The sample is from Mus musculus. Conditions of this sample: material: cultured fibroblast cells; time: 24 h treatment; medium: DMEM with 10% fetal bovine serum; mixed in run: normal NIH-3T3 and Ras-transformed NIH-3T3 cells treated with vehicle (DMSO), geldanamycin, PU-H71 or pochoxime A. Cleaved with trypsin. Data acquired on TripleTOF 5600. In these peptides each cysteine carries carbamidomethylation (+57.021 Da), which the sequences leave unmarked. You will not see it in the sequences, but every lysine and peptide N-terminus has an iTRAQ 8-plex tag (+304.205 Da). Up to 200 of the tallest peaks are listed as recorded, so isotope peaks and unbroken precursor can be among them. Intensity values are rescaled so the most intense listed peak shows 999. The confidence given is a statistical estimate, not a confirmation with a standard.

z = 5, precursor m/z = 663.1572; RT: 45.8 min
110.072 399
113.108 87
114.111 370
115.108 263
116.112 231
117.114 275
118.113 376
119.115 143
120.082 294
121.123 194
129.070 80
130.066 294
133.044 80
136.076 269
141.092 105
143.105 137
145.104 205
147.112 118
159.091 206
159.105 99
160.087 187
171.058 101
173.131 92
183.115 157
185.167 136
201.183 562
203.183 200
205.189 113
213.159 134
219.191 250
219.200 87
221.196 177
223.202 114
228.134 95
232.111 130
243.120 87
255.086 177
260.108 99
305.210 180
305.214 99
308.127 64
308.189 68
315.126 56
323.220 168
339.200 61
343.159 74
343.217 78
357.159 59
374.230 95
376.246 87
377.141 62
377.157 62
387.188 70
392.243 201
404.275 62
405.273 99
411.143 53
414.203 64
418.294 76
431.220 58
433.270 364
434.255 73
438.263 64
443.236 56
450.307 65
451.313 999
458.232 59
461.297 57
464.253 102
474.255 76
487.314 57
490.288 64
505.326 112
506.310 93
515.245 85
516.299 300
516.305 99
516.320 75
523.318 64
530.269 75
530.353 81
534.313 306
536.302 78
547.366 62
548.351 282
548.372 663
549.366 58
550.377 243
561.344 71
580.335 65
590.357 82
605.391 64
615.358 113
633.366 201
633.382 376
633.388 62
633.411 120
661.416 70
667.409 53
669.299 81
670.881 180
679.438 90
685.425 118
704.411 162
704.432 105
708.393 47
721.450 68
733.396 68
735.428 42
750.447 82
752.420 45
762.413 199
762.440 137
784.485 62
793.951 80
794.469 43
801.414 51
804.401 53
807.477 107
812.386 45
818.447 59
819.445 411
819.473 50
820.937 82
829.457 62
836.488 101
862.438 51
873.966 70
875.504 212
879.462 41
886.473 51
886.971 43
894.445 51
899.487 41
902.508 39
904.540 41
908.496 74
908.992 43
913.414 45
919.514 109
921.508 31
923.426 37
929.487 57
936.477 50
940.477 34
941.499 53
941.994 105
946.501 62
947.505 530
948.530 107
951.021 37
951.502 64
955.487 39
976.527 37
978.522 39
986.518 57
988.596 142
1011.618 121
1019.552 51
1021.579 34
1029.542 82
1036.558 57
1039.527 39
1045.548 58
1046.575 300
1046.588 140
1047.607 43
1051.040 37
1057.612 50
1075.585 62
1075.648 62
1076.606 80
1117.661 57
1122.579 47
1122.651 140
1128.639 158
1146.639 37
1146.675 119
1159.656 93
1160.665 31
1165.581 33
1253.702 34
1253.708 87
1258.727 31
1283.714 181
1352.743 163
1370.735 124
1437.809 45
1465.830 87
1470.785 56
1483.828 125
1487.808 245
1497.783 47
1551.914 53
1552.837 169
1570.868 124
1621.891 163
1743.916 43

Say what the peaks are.
imm H (110.072), reporter ion (113.108), reporter ion (114.111), reporter ion (115.108), reporter ion (116.112), reporter ion (117.114), reporter ion (118.113), reporter ion (119.115), reporter ion (121.123), imm Y (136.076), GGL internal (228.134), tag ion (305.210), ADQ internal (315.126), DQV internal (343.159), y3²⁺ (343.217), TVAD internal (387.188), a1 (405.273), b1 (433.270), y1 (451.313), y7²⁺ (506.310), b2-H2O (516.305), y2-H2O (530.353), b2 (534.313), y2 (548.372), a3 (605.391), b3 (633.382), y10²⁺ (670.881), y3 (685.425), b4 (704.432), y4 (784.485), y12²⁺ (793.951), b5 (819.445), y13²⁺ (873.966), a6 (919.514), b6-H2O (929.487), y14-H2O²⁺ (946.501), b6 (947.505), y14²⁺ (955.487), y7 (1011.618), b7-NH3 (1029.542), b7 (1046.575), y8-NH3 (1122.651), b8 (1159.656), b8 iso1 (1160.665), y9 (1253.708), b9 (1258.727), y11-NH3 (1470.785), y11 (1487.808)

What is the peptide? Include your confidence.
1. QTVADQVLVGSYCVFSNQGGLVHPK [very high, 99%]

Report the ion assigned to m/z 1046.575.
m/z 1046.575 is due to b7, that is, the first 7 residues (QTVADQV), charge 1+.